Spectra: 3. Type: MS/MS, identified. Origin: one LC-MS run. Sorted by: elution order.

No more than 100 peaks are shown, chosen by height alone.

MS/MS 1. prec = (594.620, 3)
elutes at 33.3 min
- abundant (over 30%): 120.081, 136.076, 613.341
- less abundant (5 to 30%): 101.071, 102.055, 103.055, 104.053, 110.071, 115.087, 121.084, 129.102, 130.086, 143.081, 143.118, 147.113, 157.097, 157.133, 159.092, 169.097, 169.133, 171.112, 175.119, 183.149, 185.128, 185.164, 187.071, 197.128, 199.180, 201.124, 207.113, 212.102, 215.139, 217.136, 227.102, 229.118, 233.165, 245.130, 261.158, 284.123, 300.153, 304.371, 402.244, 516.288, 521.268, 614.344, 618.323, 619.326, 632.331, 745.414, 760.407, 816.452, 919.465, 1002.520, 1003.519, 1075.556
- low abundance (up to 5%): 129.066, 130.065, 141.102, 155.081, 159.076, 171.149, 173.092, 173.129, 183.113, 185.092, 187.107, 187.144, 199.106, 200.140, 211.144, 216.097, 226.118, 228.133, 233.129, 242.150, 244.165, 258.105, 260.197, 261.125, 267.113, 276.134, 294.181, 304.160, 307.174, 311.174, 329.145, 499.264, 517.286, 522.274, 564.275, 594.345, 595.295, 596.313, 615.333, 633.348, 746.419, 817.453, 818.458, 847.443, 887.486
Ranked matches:
  LFQGETDGSSFPNGGLR	0.99
Marked peaks:
120.081 immonium F
613.341 y6
175.119 y1
614.344 y6 isotope
101.071 immonium Q
233.165 a2
516.288 y5
102.055 immonium E
121.084 immonium F isotope
402.244 y4
261.158 b2
760.407 y7
596.313 y6-NH3
307.174 y6 2+
499.264 y5-NH3
517.286 y5 isotope
847.443 y8
228.133 internal GGL

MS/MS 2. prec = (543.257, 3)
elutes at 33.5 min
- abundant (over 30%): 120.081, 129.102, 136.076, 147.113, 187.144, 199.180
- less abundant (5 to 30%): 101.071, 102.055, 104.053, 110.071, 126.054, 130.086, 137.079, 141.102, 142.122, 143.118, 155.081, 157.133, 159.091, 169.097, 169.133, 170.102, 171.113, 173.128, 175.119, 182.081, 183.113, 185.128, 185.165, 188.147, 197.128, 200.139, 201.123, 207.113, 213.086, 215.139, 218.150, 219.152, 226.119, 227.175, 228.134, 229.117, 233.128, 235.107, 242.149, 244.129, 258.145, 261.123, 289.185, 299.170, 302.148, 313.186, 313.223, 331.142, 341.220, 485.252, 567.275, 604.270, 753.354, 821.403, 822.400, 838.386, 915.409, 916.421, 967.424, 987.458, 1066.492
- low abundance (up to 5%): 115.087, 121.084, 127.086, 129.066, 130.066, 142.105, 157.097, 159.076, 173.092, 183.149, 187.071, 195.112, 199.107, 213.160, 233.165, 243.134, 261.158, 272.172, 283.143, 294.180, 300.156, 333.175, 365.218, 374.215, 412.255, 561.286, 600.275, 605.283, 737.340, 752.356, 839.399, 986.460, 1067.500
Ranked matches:
  YPPGFVETHDYFR	0.99
Marked peaks:
120.081 immonium F
136.076 immonium Y
175.119 y1
110.071 immonium H
233.128 a2
102.055 immonium E
261.123 b2
838.386 y6
967.424 y7
137.079 immonium Y isotope
485.252 y3
1066.492 y8
600.275 y4
243.134 y3 2+
121.084 immonium F isotope
737.340 y5
1067.500 y8 isotope

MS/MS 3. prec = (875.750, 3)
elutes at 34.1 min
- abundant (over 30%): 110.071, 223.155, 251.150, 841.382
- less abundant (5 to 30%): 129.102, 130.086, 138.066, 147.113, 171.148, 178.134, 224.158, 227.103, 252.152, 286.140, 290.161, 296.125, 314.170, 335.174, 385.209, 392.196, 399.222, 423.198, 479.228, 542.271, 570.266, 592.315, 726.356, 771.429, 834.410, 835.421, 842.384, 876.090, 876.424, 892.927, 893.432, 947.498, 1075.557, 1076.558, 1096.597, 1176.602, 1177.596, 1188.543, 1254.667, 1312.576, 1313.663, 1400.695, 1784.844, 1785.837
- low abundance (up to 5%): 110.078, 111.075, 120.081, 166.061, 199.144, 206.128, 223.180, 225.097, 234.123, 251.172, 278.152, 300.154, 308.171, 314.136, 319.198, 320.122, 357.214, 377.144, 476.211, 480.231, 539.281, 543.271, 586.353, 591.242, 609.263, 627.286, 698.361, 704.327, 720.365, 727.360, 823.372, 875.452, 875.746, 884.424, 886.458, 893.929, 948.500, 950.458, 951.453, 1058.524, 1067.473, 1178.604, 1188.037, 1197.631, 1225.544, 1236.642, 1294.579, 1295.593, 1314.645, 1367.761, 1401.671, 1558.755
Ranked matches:
  HLGDFGVDPESASHTQINQLSGGMK	0.99
Marked peaks:
251.150 b2
110.071 immonium H
223.155 a2
841.382 b8
479.228 y5
423.198 b4
1176.602 y11
834.410 y8
392.196 y4
842.384 b8 isotope
147.113 y1
252.152 b2 isotope
893.432 y17 2+ isotope
129.102 y1-H2O
1177.596 y11 isotope
892.927 y17 2+
947.498 y9
1075.557 y10
726.356 b7
286.140 internal LGD
592.315 y6
1313.663 y12
224.158 a2 isotope
1076.558 y10 isotope
130.086 y1-NH3
835.421 y8 isotope
1188.543 y23 2+ isotope
570.266 b5
1784.844 y17
290.161 b3-H2O
335.174 y3
1400.695 y13
227.103 internal PE
1312.576 b13
296.125 internal PES-H2O
542.271 a5
1785.837 y17 isotope
1188.037 y23 2+
120.081 immonium F
893.929 y17 2+ 2nd isotope
948.500 y9 isotope
627.286 b6
278.152 y2
1067.473 b10
377.144 internal GDFG
480.231 y5 isotope
823.372 b8-H2O
111.075 immonium H isotope
1178.604 y11 2nd isotope
698.361 a7
1058.524 y10-NH3
727.360 b7 isotope
225.097 internal SH
308.171 b3
875.746 parent 3+
320.122 internal GDF
609.263 internal PESASH
1558.755 y15
950.458 y18 2+
1294.579 b13-H2O
720.365 y7
1295.593 b13-H2O isotope
884.424 y17-NH3 2+
1225.544 b12
314.136 internal PES
543.271 a5 isotope
Probable co-eluting peptide: VVDALGTPIDGQGPIATK (2+), giving b2 199.144, b3 314.170, y3 319.198, b4 385.209, y6 586.353, y8 771.429, y9 886.458, y11 1096.597, y13 1254.667

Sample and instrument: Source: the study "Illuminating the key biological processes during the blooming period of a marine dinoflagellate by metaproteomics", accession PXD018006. The sample is from Prorocentrum donghaiense. Trypsin digestion, Strata-X C18 desalting, high-pH reversed-phase fractionation into 10 fractions, each analysed twice by nano-LC-MS/MS on a Q Exactive HF, data-dependent top-30 acquisition, label-free. Sample details: material: cells (field phytoplankton); setting: coastal sea, dinoflagellate bloom area; extract: tryptic peptides, high-pH reversed-phase fraction. Proteins were cut into peptides with trypsin. How were the spectra acquired? On Q Exactive HF, using HCD.